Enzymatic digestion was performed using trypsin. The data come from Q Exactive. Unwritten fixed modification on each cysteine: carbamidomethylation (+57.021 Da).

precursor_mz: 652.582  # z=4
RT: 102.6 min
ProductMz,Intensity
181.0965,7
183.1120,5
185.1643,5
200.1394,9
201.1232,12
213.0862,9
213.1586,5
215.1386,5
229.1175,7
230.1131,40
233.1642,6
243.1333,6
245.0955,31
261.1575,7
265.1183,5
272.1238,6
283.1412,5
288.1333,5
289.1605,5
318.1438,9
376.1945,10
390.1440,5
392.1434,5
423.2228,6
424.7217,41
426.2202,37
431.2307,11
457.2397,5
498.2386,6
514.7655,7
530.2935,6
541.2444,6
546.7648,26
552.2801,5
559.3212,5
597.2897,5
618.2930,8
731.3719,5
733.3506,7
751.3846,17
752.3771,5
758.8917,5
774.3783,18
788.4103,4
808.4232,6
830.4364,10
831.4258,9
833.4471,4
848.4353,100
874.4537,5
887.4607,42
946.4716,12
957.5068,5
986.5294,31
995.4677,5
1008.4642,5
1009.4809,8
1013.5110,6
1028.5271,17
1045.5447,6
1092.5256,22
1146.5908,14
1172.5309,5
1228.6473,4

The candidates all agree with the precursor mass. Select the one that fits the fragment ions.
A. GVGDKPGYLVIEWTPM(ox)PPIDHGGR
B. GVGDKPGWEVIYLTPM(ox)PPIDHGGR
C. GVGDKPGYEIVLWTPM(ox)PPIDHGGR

A, namely GVGDKPGYLVIEWTPM(ox)PPIDHGGR. b and y ions matched: 17 for A, 13 for B and 15 for C.

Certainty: 0.99
Fragment matches: 185.1643 (internal LV-CO), 201.1232 (internal ID-CO), 213.1586 (internal LV), 215.1386 (internal IE-CO), 229.1175 (internal ID), 243.1333 (internal IE), 245.0955 (internal PM(ox)), 272.1238 (internal VGD), 288.1333 (internal WT), 289.1605 (y_3), 318.1438 (internal PGY), 376.1945 (y_7 2+), 423.2228 (internal PPID), 424.7217 (y_8 2+), 426.2202 (y_4), 431.2307 (internal PGYL), 457.2397 (b_5), 498.2386 (y_9 2+), 514.7655 (y_10-CH4SO 2+), 530.2935 (internal PGYLV), 541.2444 (y_5), 546.7648 (y_10 2+), 552.2801 (internal PM(ox)PPI), 597.2897 (y_11 2+), 751.3846 (y_7), 774.3783 (b_8), 848.4353 (y_8), 887.4607 (b_9), 986.5294 (b_10), 995.4677 (y_9), 1028.5271 (y_10-CH4SO), 1092.5256 (y_10), 1228.6473 (b_12)